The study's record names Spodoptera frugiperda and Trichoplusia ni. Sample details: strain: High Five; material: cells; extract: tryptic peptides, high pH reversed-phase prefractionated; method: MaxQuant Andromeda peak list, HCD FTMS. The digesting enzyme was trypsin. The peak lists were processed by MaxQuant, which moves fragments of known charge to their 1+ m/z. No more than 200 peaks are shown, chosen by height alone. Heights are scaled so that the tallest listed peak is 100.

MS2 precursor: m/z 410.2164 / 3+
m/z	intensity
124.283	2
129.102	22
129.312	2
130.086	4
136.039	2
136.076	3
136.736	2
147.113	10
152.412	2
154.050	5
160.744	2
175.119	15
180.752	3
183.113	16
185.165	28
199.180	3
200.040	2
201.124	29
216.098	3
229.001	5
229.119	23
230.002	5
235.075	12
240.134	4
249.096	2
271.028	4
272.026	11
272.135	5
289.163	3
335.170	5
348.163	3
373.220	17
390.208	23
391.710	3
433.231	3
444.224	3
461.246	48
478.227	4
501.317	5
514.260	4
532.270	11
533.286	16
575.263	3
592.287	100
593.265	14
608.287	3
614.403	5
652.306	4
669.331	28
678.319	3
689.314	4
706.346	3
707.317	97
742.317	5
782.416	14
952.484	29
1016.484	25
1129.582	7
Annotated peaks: 129.102 y1-H2O, 130.086 y1-NH3, 147.113 y1, 185.165 a2, 335.170 y5++, 391.710 y6++, 514.260 y4-H2O, 532.270 y4, 652.306 y5-NH3, 669.331 y5, 782.416 y6, 952.484 y8-CH4SO, 1016.484 y8
ID: VLSM(ox)LHEQQK - 99%
Modified residues: oxidation on M4
Theoretical neutral mass: 1227.6282 Da
Matched intensity: 26%
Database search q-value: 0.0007
Protein match: ATP-dependent RNA helicase (LOC113494462, A0A7E5VK78)
Position in protein: 405-414
Precursor neutral mass: 1227.627 Da